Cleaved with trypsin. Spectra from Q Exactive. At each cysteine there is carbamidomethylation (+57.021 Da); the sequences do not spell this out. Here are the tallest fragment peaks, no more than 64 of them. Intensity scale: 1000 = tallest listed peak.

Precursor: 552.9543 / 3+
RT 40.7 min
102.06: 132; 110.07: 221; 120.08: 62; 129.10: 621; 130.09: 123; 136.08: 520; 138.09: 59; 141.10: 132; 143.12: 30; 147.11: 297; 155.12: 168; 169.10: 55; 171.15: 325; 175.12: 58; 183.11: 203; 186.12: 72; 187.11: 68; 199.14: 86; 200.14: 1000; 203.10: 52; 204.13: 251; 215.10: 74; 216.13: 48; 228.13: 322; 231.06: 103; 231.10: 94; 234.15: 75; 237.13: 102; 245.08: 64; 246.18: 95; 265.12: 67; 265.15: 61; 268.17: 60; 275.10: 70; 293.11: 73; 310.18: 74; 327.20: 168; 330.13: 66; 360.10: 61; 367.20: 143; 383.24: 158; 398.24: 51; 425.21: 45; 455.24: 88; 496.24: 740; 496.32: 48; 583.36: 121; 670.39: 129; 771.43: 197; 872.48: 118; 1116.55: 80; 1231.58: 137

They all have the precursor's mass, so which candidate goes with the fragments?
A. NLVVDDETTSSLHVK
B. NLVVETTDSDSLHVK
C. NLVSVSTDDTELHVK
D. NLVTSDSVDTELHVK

Option: A; peptide: NLVVDDETTSSLHVK.

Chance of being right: 99%
Explained peaks:
- a2, 200.14
- y1-H2O, 129.10
- b2, 228.13
- y1, 147.11
- imm(H), 110.07
- y7, 771.43
- b3, 327.20
- y3, 383.24
- y11, 1231.58
- imm(E), 102.06
- y6, 670.39
- y1-NH3, 130.09
- y5, 583.36
- y8, 872.48
- y2, 246.18
- y10, 1116.55
- b3-NH3, 310.18
- internal-VDD, 330.13
- internal-DDE, 360.10
- y4, 496.32
- internal-SSLH, 425.21